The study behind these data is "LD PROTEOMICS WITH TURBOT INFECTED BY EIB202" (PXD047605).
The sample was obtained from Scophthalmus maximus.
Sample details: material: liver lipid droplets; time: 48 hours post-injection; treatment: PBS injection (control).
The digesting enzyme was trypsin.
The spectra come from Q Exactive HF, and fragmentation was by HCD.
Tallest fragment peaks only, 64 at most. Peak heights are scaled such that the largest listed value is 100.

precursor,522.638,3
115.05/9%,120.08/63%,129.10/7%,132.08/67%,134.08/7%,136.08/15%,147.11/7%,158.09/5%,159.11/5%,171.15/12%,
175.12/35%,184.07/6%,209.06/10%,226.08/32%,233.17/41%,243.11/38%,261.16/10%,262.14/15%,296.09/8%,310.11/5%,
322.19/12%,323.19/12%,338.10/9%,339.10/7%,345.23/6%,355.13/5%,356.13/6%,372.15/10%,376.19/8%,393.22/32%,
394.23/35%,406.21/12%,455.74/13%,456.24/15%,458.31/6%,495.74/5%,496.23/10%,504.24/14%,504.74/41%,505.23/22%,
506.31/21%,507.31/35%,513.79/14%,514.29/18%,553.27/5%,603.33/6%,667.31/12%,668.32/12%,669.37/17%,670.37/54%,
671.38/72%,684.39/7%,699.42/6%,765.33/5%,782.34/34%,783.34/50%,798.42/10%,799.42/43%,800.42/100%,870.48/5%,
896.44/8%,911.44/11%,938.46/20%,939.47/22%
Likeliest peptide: VVEQAAGVLGKPELR
Chance of being right: 90%
Mods: none | Calculated mass: 1564.8937 Da | Explained intensity: 7% | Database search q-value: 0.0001
Peak labels: y1 = 175.12 | y4 = 514.29 | a2 = 171.15 | y13^2+ = 684.39 | y6 = 699.42 | y1-NH3 = 158.09